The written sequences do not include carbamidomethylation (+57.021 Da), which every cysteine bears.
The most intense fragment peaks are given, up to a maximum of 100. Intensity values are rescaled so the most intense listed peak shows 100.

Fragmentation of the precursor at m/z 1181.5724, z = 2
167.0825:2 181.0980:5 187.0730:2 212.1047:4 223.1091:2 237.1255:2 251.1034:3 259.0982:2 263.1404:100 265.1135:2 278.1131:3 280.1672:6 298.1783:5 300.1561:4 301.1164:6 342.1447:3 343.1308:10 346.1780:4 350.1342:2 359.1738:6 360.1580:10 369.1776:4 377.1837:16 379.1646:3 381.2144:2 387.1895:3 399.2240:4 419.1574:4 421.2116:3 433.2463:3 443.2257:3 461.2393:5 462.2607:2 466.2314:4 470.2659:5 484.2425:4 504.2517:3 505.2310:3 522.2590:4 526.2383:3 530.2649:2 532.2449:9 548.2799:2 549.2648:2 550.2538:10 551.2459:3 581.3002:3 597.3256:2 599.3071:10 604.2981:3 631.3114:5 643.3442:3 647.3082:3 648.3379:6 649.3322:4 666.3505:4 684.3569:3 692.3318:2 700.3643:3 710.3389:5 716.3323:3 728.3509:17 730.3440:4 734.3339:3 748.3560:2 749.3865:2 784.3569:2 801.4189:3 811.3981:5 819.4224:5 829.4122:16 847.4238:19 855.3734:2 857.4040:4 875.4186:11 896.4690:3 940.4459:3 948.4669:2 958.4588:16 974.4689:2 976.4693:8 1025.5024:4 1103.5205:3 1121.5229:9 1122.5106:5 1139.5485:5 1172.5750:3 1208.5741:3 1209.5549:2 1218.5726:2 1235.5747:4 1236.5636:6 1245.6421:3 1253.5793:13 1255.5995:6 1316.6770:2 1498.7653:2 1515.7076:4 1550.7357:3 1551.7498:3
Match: YSIGEPTVPSTLAEEFTYNPF (prob. 0.99)
Calculated monoisotopic mass: 2361.1053 Da
Share of listed intensity explained: 46%
Bond coverage: 10 of 20
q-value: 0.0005
From protein: Hydroxyacylglutathione hydrolase, mitochondrial (HAGH, Q16775)
Residues: 252-272
Observed mass: 2361.130 Da
Peptide ends: one end was not made by the enzyme
Fragment annotation: 223.1091 -> a2, 251.1034 -> b2, 263.1404 -> y2, 280.1672 -> internal-PTV-H2O, 298.1783 -> internal-PTV, 300.1561 -> internal-IGE, 346.1780 -> b3-H2O, 359.1738 -> y3-H2O, 360.1580 -> y3-NH3, 377.1837 -> y3, 379.1646 -> internal-TYN, 387.1895 -> internal-SIGE, 399.2240 -> internal-PSTL, 421.2116 -> b4, 470.2659 -> internal-PSTLA, 522.2590 -> a5, 532.2449 -> b5-H2O, 550.2538 -> b5, 599.3071 -> internal-PSTLAE, 647.3082 -> b6, 730.3440 -> b7-H2O, 748.3560 -> b7, 829.4122 -> b8-H2O, 847.4238 -> b8, 1245.6421 -> b12, 1316.6770 -> b13, 1515.7076 -> y13

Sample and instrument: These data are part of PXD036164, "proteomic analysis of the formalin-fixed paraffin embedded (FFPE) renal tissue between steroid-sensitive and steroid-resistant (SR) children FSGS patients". This one is from Homo sapiens. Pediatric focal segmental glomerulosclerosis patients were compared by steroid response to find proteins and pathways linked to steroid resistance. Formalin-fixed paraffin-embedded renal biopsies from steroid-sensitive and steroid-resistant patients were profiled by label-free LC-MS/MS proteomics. The sample: material: kidney biopsy, formalin-fixed paraffin-embedded; clinical group: focal segmental glomerulosclerosis (children). The protein sample was treated with trypsin for digestion. Fragmentation was carried out by HCD, with Q Exactive HF as the instrument.